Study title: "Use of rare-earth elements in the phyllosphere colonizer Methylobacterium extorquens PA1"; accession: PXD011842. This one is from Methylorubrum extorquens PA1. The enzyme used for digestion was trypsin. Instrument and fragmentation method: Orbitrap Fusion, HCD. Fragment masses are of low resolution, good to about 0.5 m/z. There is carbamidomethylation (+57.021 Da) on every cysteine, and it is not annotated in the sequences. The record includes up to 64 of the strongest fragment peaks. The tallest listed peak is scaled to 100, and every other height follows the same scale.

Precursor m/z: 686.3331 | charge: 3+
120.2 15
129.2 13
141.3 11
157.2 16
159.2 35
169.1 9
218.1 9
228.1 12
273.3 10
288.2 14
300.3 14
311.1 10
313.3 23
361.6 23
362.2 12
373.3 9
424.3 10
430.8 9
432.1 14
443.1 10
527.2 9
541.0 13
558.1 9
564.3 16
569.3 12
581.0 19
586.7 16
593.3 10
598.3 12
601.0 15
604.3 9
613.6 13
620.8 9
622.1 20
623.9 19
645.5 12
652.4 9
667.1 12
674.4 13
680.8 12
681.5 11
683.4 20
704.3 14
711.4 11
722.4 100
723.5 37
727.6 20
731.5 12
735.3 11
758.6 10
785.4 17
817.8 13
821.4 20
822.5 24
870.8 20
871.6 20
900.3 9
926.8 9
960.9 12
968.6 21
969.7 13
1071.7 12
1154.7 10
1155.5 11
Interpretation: ASGTTADDLAWFVPHQANR 0.99
Modified residues: none
Formula: C90H133N27O29
Theoretical neutral mass: 2055.9763 Da
Explained intensity: 31%
Bonds covered: 7 of 18
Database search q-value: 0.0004
Source protein: Beta-ketoacyl-[acyl-carrier-protein] synthase III (fabH, A0A1S1P7V4)
Location: 239-257
Species: Methylorubrum extorquens
Neutral mass: 2055.977 Da
Residues whose order the peaks leave open: A1-D7, D8-L9, H15-R19
Fragment matches: 313.3 y5^2 | 722.4 y6 | 821.4 y7 | 968.6 y8 | 1154.7 y9 | 613.6 y10^2 | 727.6 y12^2 | 604.3 b7 | 157.2 y1-H2O | 704.3 y6-H2O | 120.2 imm F | 723.5 y6 13C | 969.7 y8 13C